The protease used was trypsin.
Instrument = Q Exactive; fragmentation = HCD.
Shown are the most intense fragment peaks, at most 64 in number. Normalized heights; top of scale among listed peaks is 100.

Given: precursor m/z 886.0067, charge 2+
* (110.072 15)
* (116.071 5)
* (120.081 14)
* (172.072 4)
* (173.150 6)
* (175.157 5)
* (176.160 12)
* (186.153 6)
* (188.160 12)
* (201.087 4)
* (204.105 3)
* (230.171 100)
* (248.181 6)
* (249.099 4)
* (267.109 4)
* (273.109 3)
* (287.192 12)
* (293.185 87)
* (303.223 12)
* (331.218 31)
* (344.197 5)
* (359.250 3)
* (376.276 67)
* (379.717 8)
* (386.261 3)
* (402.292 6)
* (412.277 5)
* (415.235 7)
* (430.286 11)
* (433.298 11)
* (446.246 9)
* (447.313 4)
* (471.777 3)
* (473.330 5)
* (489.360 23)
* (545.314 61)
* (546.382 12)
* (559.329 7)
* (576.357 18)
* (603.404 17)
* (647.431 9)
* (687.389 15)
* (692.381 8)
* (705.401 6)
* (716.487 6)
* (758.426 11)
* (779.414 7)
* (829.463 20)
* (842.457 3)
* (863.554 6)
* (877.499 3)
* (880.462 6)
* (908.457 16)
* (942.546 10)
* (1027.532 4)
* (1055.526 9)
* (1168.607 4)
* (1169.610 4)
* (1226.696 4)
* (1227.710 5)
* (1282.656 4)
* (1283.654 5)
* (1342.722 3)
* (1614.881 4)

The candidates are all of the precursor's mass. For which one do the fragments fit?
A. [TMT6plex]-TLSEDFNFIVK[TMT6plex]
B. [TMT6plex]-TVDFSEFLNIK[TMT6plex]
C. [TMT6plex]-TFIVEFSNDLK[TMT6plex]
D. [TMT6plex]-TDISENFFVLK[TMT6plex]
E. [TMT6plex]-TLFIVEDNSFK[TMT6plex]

Select B ([TMT6plex]-TVDFSEFLNIK[TMT6plex]). How many b and y ions does each candidate match? 2 for A, 15 for B, 4 for C, 6 for D and 2 for E.

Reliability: very high
Fragment ions:
  230.171 whole tag
  376.276 y1
  545.314 b3
  331.218 b1
  489.360 y2
  603.404 y3
  908.457 b6
  120.081 Imm-F
  303.223 a1
  430.286 b2
  1055.526 b7
  692.381 b4
  779.414 b5
  716.487 y4
  863.554 y5
  880.462 a6
  402.292 a2
  1283.654 b9 iso1
  412.277 b2-H2O
  1227.710 y8 iso1
  1226.696 y8
  1169.610 b8 iso1
  1282.656 b9
  1027.532 a7
  1168.607 b8
  877.499 p-NH3 2+
  359.250 y1-NH3